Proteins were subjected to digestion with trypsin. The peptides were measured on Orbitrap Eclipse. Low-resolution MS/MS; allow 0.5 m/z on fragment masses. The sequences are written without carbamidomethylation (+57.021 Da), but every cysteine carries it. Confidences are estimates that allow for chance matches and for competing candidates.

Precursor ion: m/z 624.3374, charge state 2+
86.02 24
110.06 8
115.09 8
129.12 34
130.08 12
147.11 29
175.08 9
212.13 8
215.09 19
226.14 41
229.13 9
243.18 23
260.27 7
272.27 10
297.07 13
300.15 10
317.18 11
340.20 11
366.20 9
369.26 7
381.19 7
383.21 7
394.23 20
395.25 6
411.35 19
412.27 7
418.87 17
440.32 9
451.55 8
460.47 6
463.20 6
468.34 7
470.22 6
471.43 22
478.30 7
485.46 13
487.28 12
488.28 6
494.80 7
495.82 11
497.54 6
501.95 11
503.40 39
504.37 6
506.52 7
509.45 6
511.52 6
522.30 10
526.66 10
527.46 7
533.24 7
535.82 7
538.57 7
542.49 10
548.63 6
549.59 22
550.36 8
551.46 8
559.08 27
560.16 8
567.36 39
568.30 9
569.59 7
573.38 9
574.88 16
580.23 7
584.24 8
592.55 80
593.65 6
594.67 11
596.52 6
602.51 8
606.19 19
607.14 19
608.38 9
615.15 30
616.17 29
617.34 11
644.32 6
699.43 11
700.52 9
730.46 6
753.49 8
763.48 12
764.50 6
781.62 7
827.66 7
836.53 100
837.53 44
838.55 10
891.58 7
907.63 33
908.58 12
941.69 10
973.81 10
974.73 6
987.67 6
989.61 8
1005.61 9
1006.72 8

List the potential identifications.
LENKM[Oxidation]EGIGLK
P(correct): 0.99
Could also be: none

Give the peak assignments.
{"y1-H2O": 129.12, "y1": 147.11, "a2": 215.09, "b2": 243.18, "y2": 260.27, "y3": 317.18, "b3-NH3": 340.20, "b4-NH3": 468.34, "y5-NH3": 470.22, "b4": 485.46, "y5": 487.28, "y9++": 503.40, "precursor-H2O++": 615.15, "y7": 763.48, "y7 iso1": 764.50, "y8": 891.58, "y9-H2O": 987.67, "y9": 1005.61}

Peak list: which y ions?
y1, y2, y3, y5, y7, y8 and y9.

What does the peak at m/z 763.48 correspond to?
The ion at m/z 763.48 is y7, corresponding to the last 7 residues (MEGIGLK), charge 1+.

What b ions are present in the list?
b2 and b4.